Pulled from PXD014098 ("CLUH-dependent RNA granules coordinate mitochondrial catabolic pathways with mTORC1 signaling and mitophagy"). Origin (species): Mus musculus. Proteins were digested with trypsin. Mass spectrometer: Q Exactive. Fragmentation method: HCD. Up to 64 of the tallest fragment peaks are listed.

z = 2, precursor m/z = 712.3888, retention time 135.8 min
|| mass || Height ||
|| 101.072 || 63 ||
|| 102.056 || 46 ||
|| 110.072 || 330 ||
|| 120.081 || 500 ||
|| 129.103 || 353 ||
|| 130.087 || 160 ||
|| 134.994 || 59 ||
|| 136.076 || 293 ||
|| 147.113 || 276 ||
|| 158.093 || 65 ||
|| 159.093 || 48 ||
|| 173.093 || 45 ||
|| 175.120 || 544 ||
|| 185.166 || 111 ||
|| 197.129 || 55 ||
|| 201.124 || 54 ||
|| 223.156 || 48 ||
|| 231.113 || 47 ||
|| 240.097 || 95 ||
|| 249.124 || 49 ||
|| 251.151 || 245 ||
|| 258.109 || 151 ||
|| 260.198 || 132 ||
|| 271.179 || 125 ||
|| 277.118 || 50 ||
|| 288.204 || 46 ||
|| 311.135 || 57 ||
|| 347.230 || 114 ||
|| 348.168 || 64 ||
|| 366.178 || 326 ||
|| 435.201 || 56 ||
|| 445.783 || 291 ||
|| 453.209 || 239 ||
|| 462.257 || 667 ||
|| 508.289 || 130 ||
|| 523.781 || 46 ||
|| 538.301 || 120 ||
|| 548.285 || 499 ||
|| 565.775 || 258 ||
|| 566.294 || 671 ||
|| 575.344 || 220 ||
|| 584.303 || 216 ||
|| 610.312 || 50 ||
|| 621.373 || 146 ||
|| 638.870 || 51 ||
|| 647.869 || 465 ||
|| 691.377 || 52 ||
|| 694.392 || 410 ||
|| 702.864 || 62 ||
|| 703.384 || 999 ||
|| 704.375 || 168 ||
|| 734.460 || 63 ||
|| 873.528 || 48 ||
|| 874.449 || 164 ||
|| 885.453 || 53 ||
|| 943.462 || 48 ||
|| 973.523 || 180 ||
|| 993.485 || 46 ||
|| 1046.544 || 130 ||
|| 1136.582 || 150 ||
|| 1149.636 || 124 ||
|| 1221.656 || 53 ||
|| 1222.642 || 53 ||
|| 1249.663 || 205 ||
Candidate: EQFERILGYIR (prob. 0.99)
Modifications: none
Theoretical neutral mass: 1422.7619 Da
Bonds covered: 9 of 10
From protein: Aldehyde dehydrogenase X, mitochondrial (Aldh1b1, Q9CZS1)
Observed mass: 1422.763 Da
Residues the ladder does not order: F3-E4
Peaks accounted for: 101.07 is imm(Q), 102.06 is a1, 120.08 is imm(F), 136.08 is imm(Y), 158.09 is y1-NH3, 175.12 is y1, 240.10 is b2-H2O, 249.12 is int FE-CO, 258.11 is b2, 271.18 is y2-NH3, 277.12 is int FE, 288.20 is y2, 445.78 is y7++, 508.29 is y4, 621.37 is y5, 638.87 is y10-H2O++, 647.87 is y10++, 703.38 is parent-H2O++, 734.46 is y6, 873.53 is y7-NH3, 973.52 is b8, 1136.58 is b9, 1149.64 is y9-NH3, 1249.66 is b10